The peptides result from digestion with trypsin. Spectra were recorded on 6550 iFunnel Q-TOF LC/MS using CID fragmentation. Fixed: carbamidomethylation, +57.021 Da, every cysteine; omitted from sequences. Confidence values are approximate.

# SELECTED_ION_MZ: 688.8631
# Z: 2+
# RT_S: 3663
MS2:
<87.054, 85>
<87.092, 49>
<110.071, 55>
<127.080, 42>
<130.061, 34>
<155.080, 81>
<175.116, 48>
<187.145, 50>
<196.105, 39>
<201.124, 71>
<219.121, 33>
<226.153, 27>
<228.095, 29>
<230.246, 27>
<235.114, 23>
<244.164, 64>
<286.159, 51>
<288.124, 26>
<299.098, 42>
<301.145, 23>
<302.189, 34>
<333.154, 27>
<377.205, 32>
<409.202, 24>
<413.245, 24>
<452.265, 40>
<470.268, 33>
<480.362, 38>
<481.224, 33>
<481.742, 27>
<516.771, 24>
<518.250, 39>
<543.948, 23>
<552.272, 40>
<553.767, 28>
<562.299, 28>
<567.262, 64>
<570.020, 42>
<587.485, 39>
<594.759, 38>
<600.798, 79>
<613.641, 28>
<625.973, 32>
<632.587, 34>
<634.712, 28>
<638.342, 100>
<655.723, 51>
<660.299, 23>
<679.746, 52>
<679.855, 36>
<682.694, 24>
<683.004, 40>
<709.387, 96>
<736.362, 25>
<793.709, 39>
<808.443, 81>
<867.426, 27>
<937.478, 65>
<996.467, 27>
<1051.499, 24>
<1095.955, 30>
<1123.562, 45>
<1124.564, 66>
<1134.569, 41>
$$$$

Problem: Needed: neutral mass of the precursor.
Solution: Computed: 1375.712 Da. Method: (m/z − 1.00728) × 2.

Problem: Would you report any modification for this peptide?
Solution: No, there is none to report.

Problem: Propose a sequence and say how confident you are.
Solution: GPVWEVAWAHPK
Probability correct: 0.99

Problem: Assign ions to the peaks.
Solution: 110.071 (immonium H), 155.080 (b2), 226.153 (a3), 244.164 (y2), 452.265 (y4), 553.767 (y9-17(2+)), 638.342 (y5), 679.855 (prec-18(2+)), 709.387 (y6), 808.443 (y7), 937.478 (y8), 1123.562 (y9)

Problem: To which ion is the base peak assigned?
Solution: For m/z 638.342, the assignment is y5: the last 5 residues (WAHPK), charge 1+.

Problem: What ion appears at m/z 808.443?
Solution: m/z 808.443 represents y7, namely the last 7 residues (VAWAHPK), charge 1+.

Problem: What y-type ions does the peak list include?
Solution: y2, y4, y5, y6, y7, y8 and y9.

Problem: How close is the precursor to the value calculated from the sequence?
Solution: Theoretical m/z = 688.8591, thus error = +5.8 ppm.